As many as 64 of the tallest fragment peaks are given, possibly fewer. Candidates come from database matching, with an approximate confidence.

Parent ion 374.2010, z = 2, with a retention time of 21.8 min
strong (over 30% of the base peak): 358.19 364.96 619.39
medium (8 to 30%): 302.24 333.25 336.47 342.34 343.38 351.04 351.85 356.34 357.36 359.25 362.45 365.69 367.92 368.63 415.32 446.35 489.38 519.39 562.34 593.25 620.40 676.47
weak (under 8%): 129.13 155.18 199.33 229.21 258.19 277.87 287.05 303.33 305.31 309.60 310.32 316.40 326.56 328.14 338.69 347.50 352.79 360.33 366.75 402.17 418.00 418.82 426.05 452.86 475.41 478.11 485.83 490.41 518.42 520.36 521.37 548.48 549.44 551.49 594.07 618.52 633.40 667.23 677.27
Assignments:
364.96,precursor-18^2
619.39,y5
676.47,y6
562.34,y4
415.32,y3
593.25,b6
620.40,y5 13C
302.24,y2
446.35,b5
333.25,b4
129.13,b2
594.07,b6 13C
155.18,y1
Assignment: AGGFLM(ox)K(+8) (high, 99%)
PTMs: oxidation on M6 and a heavy SILAC label on K7 | Chemical formula: C27[13C]6H54N6[15N]2O9S | Calculated monoisotopic mass: 746.3876 Da | Precursor mass error: -0.3 ppm | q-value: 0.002 | Source protein: Phosphoglycerate kinase 1 (Pgk1, P09411) | Position in protein: 185-191 | Protein's organism: Mus musculus | Precursor neutral mass: 746.387 Da | Order taken from the database: none

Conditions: In terms of species, the sample is from Mus musculus. The digest was prepared with trypsin. Fragmentation by CID; spectra measured on Orbitrap Fusion. Fragment masses are of low resolution, good to about 0.5 m/z.